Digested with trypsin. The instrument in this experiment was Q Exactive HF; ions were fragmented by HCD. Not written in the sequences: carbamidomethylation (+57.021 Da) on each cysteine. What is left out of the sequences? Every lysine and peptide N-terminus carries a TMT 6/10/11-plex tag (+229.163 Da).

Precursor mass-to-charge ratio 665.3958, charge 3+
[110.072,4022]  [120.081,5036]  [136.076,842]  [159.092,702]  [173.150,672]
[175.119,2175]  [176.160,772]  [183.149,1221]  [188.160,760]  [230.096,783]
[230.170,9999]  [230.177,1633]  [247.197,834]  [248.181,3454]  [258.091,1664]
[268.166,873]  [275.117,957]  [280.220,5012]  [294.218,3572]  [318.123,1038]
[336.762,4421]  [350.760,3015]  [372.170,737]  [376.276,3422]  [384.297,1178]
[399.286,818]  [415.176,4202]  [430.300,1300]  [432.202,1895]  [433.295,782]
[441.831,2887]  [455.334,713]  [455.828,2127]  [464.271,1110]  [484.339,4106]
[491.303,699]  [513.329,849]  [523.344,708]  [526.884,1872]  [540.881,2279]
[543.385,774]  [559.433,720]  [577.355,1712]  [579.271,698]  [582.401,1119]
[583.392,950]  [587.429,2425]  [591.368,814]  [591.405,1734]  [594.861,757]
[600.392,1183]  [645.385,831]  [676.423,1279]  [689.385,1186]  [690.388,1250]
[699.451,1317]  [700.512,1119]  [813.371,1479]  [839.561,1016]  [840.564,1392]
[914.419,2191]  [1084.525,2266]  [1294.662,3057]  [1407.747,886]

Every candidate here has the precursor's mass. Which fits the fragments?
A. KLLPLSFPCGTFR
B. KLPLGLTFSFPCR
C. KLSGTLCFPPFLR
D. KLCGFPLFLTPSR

Which one? B, KLPLGLTFSFPCR. For the b and y ions, the match counts are 9 for A, 17 for B, 7 for C and 7 for D.

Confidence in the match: very high
Peaks accounted for: 120.08 imm(F), 175.12 y_1, 230.10 internal PC-28, 230.17 intact tag, 258.09 internal PC, 268.17 internal PLG, 294.22 b_1^2, 318.12 y_2-17, 350.76 b_2^2, 399.29 b_3^2, 415.18 y_3-17, 432.20 y_3, 455.83 b_4^2, 484.34 b_5^2, 540.88 b_6^2, 559.43 a_1, 579.27 y_4, 582.40 b_7-18^2, 587.43 b_1, 591.41 b_7^2, 699.45 b_9-18^2, 700.51 b_2, 813.37 y_6, 914.42 y_7, 1084.53 y_9, 1294.66 y_11, 1407.75 y_12